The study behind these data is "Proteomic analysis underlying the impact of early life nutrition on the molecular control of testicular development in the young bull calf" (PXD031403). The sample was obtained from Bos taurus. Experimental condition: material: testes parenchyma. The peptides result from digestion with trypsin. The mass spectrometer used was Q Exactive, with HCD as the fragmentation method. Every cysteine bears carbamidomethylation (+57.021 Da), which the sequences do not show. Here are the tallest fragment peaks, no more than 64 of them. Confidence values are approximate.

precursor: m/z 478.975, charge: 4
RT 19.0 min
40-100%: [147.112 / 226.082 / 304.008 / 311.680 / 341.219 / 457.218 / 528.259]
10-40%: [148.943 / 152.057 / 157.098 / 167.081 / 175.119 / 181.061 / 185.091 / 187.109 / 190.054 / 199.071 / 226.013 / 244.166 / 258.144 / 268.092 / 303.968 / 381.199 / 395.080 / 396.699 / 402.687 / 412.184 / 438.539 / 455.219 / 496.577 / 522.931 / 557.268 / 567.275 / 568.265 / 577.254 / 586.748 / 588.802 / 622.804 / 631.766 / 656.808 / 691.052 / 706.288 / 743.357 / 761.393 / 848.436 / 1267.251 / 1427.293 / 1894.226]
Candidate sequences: {"ENSPGVQDHTSPGEHPPK": "90%"}
PTMs: none; Formula: C80H121N25O30; Calculated mass: 1911.8711 Da; Explained intensity: 27%; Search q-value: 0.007; Protein match: Rho GTPase activating protein 31 (ARHGAP31, A0A3Q1MUB3); Protein positions: 1077-1094; Precursor neutral mass: 1911.871 Da; Stretches of unproven order: E1-N2, G5-S11, P12-H15
Peak annotations: {"147.112": "y1", "244.166": "y2", "341.219": "y3", "761.393": "y7", "381.199": "y7²⁺", "743.357": "y14²⁺", "528.259": "y15³⁺", "557.268": "y16³⁺", "226.082": "b2-H2O"}